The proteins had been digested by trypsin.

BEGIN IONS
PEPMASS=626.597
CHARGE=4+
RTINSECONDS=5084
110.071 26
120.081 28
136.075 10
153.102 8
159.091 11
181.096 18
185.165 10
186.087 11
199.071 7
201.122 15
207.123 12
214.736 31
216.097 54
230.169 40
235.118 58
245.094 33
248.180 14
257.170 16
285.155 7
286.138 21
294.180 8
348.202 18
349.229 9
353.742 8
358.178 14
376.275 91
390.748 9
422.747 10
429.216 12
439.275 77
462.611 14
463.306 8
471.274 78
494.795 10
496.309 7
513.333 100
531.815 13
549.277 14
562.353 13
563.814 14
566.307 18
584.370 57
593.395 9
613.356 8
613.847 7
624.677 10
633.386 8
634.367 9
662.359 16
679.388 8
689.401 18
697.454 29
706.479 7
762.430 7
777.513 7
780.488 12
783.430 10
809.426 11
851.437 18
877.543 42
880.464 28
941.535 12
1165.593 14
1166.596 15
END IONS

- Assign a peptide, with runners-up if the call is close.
  TNVPHIFAIGDIVGQPM[Oxidation]LAHK[TMT6plex] (0.98)

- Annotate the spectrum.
  y1 +K[TMT6plex] = 376.275, y2 +H = 513.333, y2(2+) = 257.170, y3 +A = 584.370, y4 +L = 697.454, y4(2+) = 349.229, y5(2+) +M[Oxidation] = 422.747, y6 +P = 941.535, y6(2+) = 471.274, y8(2+) +GQ = 563.814, b2 +TN = 216.097, b5 +VPH = 549.277, b6 +I = 662.359, b7 +F = 809.426, b8 +A = 880.464, b11 +IGD = 1165.593, y2-17 = 496.309, y5-64 = 780.488, y5-64(2+) = 390.748, y6-64 = 877.543, y6-64(2+) = 439.275, y8-64(2+) = 531.815, b2-17 = 199.071, a6 = 634.367, internal GQ = 186.087, internal PH-28 = 207.123, internal PH = 235.118, internal PM[Oxidation] = 245.094, internal VGQ = 285.155, internal IGD = 286.138, internal PHI = 348.202, internal PM[Oxidation]L = 358.178, internal PM[Oxidation]LA = 429.216, internal PHIFA = 566.307, internal PHIFAI = 679.388, immonium H = 110.071, immonium F = 120.081, cleaved tag = 230.169, b11 13C = 1166.596

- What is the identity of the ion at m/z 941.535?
  The peak at m/z 941.535 is y6: the last 6 residues (PMLAHK), charge 1+.

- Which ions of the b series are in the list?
  b2, b5, b6, b7, b8 and b11.